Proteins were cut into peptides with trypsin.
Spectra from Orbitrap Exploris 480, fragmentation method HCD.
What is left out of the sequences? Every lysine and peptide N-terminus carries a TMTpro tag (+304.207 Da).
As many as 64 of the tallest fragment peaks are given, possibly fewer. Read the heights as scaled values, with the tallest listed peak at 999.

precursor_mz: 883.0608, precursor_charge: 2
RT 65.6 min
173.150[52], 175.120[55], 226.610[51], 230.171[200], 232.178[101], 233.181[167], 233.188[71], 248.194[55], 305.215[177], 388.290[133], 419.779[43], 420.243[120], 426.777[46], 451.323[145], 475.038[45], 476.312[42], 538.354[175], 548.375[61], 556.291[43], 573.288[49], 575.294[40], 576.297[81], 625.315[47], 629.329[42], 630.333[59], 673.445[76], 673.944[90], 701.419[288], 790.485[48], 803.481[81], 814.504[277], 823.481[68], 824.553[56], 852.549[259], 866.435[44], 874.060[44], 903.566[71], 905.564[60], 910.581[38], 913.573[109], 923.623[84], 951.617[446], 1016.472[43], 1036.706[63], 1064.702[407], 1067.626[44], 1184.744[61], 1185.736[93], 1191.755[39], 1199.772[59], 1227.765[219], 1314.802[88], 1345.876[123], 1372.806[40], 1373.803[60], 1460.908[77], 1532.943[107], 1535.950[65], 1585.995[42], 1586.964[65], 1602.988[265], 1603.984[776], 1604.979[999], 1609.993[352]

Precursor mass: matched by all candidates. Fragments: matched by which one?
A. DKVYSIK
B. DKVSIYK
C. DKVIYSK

Answer: C, DKVIYSK. A count of matched b and y ions gives 9 for A, 9 for B and 13 for C.

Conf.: 0.99
Ion assignments: y1 +K at 451.323, y2 +S at 538.354, y3 +Y at 701.419, y4 +I at 814.504, y5 +V at 913.573, y6 +K at 1345.876, y6^2 at 673.445, b1 +D at 420.243, b2 +K at 852.549, b3 +V at 951.617, b4 +I at 1064.702, b5 +Y at 1227.765, b6 +S at 1314.802, a2 at 824.553, a3 at 923.623, a4 at 1036.706, a5 at 1199.772, precursor-18^2 at 874.060, cleaved tag at 305.215, y6^2+i at 673.944